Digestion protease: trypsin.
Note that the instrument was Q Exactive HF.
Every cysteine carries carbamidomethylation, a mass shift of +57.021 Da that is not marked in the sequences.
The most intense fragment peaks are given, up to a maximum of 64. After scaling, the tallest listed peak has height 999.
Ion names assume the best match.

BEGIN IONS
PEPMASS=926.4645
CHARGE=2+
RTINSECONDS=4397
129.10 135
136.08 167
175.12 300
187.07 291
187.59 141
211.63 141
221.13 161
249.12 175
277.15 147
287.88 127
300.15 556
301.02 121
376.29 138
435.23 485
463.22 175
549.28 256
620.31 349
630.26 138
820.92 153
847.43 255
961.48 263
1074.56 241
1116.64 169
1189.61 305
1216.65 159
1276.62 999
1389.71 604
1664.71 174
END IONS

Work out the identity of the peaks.
136.08 immonium Y
175.12 y1
187.07 b2
277.15 int(LY)
300.15 b3
435.23 y3
463.22 b4
549.28 y4
620.31 y5
847.43 y7
961.48 y8
1074.56 y9
1189.61 y10
1276.62 y11
1389.71 y12

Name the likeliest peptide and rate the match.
{"GELYISDLNNIANPYR": "very high"}